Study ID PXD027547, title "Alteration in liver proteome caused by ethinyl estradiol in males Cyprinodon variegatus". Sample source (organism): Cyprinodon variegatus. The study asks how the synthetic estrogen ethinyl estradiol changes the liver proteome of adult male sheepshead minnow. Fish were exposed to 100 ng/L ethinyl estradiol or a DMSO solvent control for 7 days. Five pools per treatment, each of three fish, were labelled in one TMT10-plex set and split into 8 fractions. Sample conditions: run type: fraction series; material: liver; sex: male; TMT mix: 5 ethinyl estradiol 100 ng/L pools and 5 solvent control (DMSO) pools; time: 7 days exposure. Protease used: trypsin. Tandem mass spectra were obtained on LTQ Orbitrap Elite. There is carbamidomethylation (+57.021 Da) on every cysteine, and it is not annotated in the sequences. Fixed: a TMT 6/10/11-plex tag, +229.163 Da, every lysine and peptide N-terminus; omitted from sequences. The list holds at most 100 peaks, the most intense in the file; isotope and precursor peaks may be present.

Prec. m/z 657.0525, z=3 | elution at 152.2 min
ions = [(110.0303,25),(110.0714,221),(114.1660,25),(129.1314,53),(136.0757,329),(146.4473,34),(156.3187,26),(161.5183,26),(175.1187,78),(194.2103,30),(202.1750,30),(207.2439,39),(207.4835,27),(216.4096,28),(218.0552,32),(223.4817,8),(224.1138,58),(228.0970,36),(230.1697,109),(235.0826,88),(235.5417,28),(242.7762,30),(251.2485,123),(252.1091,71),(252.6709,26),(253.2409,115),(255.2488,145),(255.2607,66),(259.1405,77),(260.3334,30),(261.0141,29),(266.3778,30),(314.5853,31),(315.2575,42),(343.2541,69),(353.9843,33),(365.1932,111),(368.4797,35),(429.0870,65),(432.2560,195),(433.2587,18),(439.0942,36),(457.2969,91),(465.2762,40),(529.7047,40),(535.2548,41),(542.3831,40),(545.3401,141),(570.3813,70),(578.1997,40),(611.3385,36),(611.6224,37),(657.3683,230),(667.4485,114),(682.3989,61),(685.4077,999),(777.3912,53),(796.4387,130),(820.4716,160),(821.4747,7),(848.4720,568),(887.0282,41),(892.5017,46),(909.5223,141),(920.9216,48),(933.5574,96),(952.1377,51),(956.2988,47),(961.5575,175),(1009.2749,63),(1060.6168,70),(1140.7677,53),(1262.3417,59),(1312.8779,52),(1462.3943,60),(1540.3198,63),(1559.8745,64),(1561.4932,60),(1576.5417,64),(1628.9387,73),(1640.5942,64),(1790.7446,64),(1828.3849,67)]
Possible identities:
  LGGLDYLVLNHIGVTR [0.99]
Calculated mass: 1968.1359 Da
Precursor error: -0.1 ppm
Share of listed intensity explained: 59%
Bonds covered: 12 of 15
Precursor neutral mass: 1968.136 Da
Stretches of unproven order: G13-T15
Explained peaks: 110.0714 H immonium, 129.1314 tag reporter, 136.0757 Y immonium, 175.1187 y1, 224.1138 internal-NH-CO, 230.1697 intact tag, 252.1091 internal-NH, 259.1405 y2-NH3, 315.2575 a1, 343.2541 b1, 365.1932 internal-LNH, 432.2560 y4, 433.2587 y4 isotope, 457.2969 b3, 542.3831 a4, 545.3401 y5, 570.3813 b4, 682.3989 y6, 685.4077 b5, 796.4387 y7, 820.4716 a6, 821.4747 a6 isotope, 848.4720 b6, 892.5017 y8-NH3, 909.5223 y8, 933.5574 a7, 961.5575 b7, 1060.6168 b8